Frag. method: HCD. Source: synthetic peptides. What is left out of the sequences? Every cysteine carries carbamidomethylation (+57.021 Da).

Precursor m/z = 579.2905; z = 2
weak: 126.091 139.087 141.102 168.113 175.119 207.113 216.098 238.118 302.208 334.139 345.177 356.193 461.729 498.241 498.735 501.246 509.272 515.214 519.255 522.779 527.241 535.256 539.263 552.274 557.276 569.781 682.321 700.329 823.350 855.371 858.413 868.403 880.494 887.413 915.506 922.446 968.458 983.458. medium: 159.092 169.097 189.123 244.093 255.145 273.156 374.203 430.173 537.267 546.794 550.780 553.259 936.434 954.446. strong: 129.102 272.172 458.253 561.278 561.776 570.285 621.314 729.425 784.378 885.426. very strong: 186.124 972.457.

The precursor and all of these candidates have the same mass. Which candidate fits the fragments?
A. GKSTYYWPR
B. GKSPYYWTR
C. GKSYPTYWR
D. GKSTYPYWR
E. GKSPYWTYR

Answer A: GKSTYYWPR.

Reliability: 99%
Ions assigned: 175.119: y(1) | 272.172: y(2) | 458.253: y(3) | 621.314: y(4) | 784.378: y(5) | 885.426: y(6) | 972.457: y(7) | 550.780: y(8)^2+ | 186.124: b(2) | 273.156: b(3) | 374.203: b(4) | 537.267: b(5) | 700.329: b(6) | 983.458: b(8) | 954.446: y(7)-H2O | 168.113: b(2)-H2O | 169.097: b(2)-NH3 | 255.145: b(3)-H2O | 356.193: b(4)-H2O | 519.255: b(5)-H2O | 682.321: b(6)-H2O | 868.403: b(7)-H2O | 509.272: a(5) | 570.285: parent-H2O^2+ | 515.214: internal STYY | 159.092: Imm-W